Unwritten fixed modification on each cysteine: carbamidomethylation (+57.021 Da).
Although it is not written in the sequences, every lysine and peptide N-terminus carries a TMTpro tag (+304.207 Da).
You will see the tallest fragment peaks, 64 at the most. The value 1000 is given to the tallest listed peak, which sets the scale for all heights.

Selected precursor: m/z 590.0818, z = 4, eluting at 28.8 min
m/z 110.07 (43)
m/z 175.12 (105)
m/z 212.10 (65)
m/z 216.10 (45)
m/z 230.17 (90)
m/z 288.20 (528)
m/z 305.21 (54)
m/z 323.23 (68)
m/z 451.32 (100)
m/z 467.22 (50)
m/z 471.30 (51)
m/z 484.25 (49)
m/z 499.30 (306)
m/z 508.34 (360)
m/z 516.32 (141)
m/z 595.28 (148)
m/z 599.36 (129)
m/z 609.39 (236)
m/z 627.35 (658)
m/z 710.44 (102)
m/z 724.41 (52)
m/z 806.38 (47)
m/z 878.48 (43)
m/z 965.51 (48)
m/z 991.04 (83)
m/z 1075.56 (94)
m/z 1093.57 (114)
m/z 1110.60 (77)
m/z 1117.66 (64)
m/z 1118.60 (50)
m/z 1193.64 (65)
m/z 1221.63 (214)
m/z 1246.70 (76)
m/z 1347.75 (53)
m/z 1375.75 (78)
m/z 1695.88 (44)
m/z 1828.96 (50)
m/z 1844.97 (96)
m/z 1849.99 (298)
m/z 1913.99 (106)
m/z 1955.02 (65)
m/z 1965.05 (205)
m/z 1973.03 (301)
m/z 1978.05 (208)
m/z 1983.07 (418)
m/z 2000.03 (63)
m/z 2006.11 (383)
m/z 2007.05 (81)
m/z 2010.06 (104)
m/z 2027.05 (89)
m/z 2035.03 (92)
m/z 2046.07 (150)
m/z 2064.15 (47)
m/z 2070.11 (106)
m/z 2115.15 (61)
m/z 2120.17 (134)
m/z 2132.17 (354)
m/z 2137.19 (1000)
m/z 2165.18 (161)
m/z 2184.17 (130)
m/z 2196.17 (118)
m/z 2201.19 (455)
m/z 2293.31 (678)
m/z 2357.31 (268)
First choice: KNHEEEM[Oxidation]KDLR (90%)
PTMs: oxidation on M7
Share of listed intensity explained: 18%
Cleavages seen: 5 of 10
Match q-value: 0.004
Source protein: Keratin, type I cytoskeletal 10 (KRT10, P13645)
Position in protein: 285-295
Species: Homo sapiens
Fragment ions: y1+ = 175.12 | y2+ = 288.20 | b4+ = 1117.66 | b5+ = 1246.70 | b6+ = 1375.75 | b9+ = 2070.11 | b9-CH4SO+ = 2006.11 | b10-H2O+ = 2165.18 | a6+ = 1347.75 | prec+ = 2357.31 | immonium H = 110.07 | cleaved tag = 305.21

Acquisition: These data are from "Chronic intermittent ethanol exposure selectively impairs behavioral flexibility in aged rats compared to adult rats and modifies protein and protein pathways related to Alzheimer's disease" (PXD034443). Sample origin: Rattus norvegicus. Protein cleavage by trypsin. These spectra were measured on Q Exactive HF.